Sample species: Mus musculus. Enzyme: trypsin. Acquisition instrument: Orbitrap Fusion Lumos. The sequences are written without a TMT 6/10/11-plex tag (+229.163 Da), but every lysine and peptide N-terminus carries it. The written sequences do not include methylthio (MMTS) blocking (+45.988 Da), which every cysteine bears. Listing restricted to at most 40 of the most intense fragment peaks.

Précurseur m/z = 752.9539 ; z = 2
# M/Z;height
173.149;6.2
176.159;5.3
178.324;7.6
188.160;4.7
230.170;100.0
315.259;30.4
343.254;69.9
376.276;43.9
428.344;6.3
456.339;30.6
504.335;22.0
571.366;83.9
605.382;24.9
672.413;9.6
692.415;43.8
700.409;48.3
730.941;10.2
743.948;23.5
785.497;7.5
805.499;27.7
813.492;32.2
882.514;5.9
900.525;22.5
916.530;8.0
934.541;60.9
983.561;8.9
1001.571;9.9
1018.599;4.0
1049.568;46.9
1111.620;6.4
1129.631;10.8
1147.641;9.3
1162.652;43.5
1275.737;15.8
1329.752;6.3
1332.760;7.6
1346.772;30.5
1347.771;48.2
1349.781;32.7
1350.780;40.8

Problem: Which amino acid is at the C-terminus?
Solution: K = lysine.

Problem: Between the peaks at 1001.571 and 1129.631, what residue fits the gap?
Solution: The two peaks differ by 128.060; this matches glutamine (Q), residue mass 128.059.

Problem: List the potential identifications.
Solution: LIN(deam)ELSTQK
Probability: 99%

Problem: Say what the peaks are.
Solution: 376.28 y1 +K, 504.34 y2 +Q, 605.38 y3 +T, 692.42 y4 +S, 805.50 y5 +L, 934.54 y6 +E, 1049.57 y7 +N(deam), 1162.65 y8 +I, 343.25 b1 +L, 456.34 b2 +I, 571.37 b3 +N(deam), 700.41 b4 +E, 813.49 b5 +L, 900.53 b6 +S, 1001.57 b7 +T, 1129.63 b8 +Q, 916.53 y6-H2O, 882.51 b6-H2O, 983.56 b7-H2O, 1111.62 b8-H2O, 315.26 a1, 428.34 a2, 672.41 a4, 785.50 a5, 743.95 p-H2O(2+), 230.17 cleaved tag

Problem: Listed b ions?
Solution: b1, b2, b3, b4, b5, b6, b7 and b8.

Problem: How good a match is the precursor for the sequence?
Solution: Calculation gives m/z 752.9530, hence an error of +1.2 ppm.

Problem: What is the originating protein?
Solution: Myosin-4 (Myh4, Q5SX39), residues 1273 to 1281.